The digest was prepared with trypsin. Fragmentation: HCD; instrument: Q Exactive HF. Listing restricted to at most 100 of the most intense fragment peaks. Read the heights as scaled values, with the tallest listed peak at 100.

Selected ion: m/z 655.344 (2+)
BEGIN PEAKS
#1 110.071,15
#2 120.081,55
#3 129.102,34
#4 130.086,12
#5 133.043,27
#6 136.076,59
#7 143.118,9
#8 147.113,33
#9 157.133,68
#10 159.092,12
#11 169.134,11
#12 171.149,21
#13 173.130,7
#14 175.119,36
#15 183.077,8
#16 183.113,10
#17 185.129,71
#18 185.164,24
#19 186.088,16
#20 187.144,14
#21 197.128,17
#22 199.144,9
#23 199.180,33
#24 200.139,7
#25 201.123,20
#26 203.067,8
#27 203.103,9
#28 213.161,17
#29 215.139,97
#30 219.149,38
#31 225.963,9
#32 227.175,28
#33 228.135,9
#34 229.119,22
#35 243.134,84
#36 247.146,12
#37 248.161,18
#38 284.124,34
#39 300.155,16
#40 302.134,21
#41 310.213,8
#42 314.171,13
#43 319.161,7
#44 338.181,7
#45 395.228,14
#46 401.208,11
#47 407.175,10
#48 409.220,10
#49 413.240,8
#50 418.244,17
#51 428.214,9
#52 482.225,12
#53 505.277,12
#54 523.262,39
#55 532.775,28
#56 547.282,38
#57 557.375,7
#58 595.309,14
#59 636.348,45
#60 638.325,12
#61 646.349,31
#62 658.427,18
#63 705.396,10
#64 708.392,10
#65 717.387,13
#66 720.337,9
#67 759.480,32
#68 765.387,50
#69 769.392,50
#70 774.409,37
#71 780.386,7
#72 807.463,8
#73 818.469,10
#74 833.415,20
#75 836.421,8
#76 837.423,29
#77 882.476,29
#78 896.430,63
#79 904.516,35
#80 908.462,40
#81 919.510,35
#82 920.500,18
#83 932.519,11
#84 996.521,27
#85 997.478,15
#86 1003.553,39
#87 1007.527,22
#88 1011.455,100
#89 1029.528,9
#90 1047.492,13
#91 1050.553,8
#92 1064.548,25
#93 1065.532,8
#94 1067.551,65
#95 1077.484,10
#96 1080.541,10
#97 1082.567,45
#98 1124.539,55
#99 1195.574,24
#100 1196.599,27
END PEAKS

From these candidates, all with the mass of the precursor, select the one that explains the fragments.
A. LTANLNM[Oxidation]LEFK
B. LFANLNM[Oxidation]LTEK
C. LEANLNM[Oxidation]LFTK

Candidate C: LEANLNM[Oxidation]LFTK.

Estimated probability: 99%
Peaks accounted for:
120.081  F immonium
129.102  y1-H2O
130.086  y1-NH3
147.113  y1
215.139  a2
243.134  b2
248.161  y2
314.171  b3
395.228  y3
428.214  b4
705.396  y6-CH4SO
769.392  y6
882.476  y7
932.519  y8-CH4SO
996.521  y8
1003.553  y9-CH4SO
1067.551  y9
1196.599  y10
Probable co-eluting peptide: LALDMEINAYR [z=2] - y1 175.119, b2 185.129, y2 338.181, y3 409.220, b4 413.240, y4 523.262, y5 636.348, y6 765.387, y7 896.430, y8 1011.455, y9 1124.539, y10 1195.574